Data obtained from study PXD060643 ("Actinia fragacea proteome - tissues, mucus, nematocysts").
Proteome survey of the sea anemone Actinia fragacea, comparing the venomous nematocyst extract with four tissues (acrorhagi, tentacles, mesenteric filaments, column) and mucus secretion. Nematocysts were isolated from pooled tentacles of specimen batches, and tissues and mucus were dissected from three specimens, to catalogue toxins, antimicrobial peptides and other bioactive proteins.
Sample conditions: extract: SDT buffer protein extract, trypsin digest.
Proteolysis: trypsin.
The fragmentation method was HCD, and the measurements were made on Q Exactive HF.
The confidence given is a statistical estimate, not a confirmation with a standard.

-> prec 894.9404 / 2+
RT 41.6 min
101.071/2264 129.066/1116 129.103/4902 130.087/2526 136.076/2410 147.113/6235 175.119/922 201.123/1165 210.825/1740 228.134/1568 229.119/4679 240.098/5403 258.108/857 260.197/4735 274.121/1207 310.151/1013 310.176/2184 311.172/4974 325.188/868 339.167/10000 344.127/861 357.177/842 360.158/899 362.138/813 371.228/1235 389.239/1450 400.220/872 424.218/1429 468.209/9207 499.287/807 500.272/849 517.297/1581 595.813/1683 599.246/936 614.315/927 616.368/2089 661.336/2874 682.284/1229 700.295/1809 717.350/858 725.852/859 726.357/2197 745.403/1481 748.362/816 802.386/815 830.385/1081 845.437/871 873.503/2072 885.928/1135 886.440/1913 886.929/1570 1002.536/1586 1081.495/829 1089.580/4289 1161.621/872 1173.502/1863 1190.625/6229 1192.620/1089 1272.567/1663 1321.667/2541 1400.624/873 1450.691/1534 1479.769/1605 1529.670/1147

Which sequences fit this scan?
(-17.03)-QQVEMTSEKEVQELK
Est. probability: 99%
Lower-ranked matches: none close

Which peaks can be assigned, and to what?
101.071 (imm Q) | 129.103 (y1-H2O) | 130.087 (y1-NH3) | 147.113 (y1) | 201.123 (internal VE-CO) | 228.134 (internal QV) | 229.119 (internal VE) | 240.098 (b2) | 258.108 (internal QE) | 260.197 (y2) | 311.172 (a3) | 339.167 (b3) | 344.127 (internal EMT-H2O) | 357.177 (internal QVE) | 360.158 (internal VEM) | 362.138 (internal EMT) | 371.228 (y3-H2O) | 389.239 (y3) | 468.209 (b4) | 499.287 (y4-H2O) | 500.272 (y4-NH3) | 517.297 (y4) | 595.813 (y10^2+) | 599.246 (b5) | 616.368 (y5) | 661.336 (y11^2+) | 682.284 (b6-H2O) | 700.295 (b6) | 717.350 (y12-NH3^2+) | 725.852 (y12^2+) | 745.403 (y6) | 873.503 (y7) | 885.928 (parent-H2O^2+) | 886.440 (parent-NH3^2+) | 1002.536 (y8) | 1089.580 (y9) | 1173.502 (b10) | 1190.625 (y10) | 1272.567 (b11) | 1321.667 (y11) | 1400.624 (b12) | 1450.691 (y12) | 1529.670 (b13)

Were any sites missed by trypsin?
1; cleavage was missed after K9.

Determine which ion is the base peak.
The peak at m/z 339.167 is the ion b3, which here means the first 3 residues (QQV), charge 1+.

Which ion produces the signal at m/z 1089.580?
The peak at m/z 1089.580 is assigned to y9, which represents the last 9 residues (SEKEVQELK), charge 1+.